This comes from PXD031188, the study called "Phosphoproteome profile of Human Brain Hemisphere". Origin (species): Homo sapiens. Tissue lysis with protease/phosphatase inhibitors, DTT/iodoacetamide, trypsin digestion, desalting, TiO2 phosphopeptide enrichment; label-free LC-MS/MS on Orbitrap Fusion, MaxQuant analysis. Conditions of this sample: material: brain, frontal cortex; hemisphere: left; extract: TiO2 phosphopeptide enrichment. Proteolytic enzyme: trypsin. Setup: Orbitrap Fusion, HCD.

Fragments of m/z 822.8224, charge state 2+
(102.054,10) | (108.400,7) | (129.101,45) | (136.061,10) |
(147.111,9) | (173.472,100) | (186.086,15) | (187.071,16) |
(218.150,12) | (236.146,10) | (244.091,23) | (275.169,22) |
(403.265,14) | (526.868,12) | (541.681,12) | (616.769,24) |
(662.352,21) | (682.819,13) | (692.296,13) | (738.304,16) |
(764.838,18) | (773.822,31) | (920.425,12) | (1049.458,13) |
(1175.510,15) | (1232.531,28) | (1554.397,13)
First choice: AGGEGGS(+79.97)EEEGSDKGAK
Reliability: 99%
Alternative assignments: -
Molecular formula: C60H98N19O33P; Calculated monoisotopic mass: 1643.6312 Da; Precursor mass error: -0.6 ppm; Intensity explained: 61%; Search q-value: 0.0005; Taxon: Homo sapiens; Measured neutral mass: 1643.630 Da; Order not shown by the fragments: A1-G3, E4-S7, G11-D13
What each peak is:
- 147.111: y1
- 218.150: y2
- 275.169: y3
- 403.265: y4
- 662.352: y7
- 920.425: y9
- 1049.458: y10
- 186.086: b3
- 129.101: y1-H2O
- 1175.510: y12-H3PO4
- 1232.531: y13-H3PO4
- 616.769: y13-H3PO4++
- 738.304: y16-H3PO4++
- 773.822: parent-H3PO4++
- 187.071: int GE
- 244.091: int GGE
- 102.054: immonium E